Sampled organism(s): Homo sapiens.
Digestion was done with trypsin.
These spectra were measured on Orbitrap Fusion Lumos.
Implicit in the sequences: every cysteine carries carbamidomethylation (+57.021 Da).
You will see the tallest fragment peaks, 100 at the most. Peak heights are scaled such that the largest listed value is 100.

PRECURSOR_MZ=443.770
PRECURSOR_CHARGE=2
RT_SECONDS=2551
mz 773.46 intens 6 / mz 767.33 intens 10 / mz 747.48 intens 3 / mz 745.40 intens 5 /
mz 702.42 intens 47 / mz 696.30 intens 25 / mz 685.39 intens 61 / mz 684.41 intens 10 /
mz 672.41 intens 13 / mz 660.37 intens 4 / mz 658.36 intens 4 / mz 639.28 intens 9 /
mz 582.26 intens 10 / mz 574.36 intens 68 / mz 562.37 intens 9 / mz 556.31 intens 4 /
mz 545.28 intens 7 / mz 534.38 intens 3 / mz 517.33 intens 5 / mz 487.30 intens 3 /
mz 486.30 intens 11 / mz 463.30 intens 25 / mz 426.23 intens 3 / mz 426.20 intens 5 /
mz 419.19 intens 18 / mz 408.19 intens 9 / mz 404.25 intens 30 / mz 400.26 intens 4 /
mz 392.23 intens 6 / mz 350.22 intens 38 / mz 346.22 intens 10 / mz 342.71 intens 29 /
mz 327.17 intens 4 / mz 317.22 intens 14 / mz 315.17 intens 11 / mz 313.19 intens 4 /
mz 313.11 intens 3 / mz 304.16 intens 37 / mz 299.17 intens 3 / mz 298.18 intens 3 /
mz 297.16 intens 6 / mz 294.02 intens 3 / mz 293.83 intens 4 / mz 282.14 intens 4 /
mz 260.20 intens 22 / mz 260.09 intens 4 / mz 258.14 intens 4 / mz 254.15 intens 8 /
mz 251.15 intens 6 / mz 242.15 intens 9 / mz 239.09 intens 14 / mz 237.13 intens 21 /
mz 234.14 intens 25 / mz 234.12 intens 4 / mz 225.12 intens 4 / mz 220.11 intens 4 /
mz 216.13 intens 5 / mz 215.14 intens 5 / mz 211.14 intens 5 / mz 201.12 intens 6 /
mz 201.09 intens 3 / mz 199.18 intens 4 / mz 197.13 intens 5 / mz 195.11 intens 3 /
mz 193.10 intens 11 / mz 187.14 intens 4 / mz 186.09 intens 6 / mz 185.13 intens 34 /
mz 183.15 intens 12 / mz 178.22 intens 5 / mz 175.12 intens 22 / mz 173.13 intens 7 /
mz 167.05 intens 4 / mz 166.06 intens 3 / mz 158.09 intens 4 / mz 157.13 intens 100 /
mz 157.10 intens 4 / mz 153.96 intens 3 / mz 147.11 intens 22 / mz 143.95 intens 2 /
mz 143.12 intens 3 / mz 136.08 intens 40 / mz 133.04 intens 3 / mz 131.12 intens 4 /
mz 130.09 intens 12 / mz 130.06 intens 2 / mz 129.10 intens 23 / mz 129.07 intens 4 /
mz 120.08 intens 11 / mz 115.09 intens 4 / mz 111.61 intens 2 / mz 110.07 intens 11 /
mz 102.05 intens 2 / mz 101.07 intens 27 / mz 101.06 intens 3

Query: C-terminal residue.
Lysine, symbol K.

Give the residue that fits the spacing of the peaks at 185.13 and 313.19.
The separation is 128.06, consistent with glutamine (Q) at residue mass 128.06.

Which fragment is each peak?
ion	m/z
imm Q	101.07
y1-H2O	129.10
y1-NH3	130.09
y1	147.11
a2	157.13
b2	185.13
GIS internal	258.14
y2	260.20
LQG internal	299.17
b3	313.19
y3	317.22
y7-H2O²⁺	342.71
y4	404.25
y5	517.33
y6	574.36
y7-H2O	684.41
y7-NH3	685.39
y7	702.42

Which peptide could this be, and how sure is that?
ALQGISGLK
Certainty: 99%

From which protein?
Serine palmitoyltransferase 1 (SPTLC1, O15269), residues 376 to 384.

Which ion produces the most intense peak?
For m/z 157.13, the assignment is a2: the first 2 residues (AL), charge 1+, minus CO.

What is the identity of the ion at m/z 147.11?
For m/z 147.11, the assignment is y1: the last residue (K), charge 1+.

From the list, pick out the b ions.
b2 and b3.